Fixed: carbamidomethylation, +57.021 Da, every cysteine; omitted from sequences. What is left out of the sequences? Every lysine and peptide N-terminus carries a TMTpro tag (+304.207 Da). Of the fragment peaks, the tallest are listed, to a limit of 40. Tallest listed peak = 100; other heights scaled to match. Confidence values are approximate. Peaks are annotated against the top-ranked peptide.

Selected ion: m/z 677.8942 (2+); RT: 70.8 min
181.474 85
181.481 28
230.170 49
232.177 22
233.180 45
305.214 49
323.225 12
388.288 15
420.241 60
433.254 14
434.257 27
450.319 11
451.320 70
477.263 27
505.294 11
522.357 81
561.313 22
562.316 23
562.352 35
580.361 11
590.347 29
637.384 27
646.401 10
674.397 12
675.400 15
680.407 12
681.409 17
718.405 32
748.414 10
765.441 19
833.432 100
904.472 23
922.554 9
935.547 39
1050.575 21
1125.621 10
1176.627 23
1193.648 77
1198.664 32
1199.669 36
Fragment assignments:
451.32  y1 +K
522.36  y2 +A
637.38  y3 +D
765.44  y4 +Q
935.55  y6 +GL
420.24  b1 +D
477.26  b2 +G
590.35  b3 +L
718.41  b4 +Q
833.43  b5 +D
904.47  b6 +A
748.41  y4-NH3
562.35  a3
305.21  whole tag
Putative peptide: DGLQDAK
Probability: 99%
Alternative assignments: none found
Modified residues: only the fixed ones
Explained intensity: 48%
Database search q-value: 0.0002
Observed mass: 1353.774 Da
Likely also present: EAGITEK, charge 2, m/z 678.40; its peaks: b2 505.29, b3 562.32, y2 580.36, b4 675.40, y3 681.41, y6 922.55

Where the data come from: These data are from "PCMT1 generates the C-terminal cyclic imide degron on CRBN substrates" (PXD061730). The study's record names Homo sapiens and Mus musculus. Sample conditions: run type: fraction series; material: hippocampus; tmt channels: wild type and Crbn knockout mice (4 each); fraction: 14. Proteins were subjected to digestion with trypsin. Instrument: Orbitrap Eclipse; fragmentation: HCD.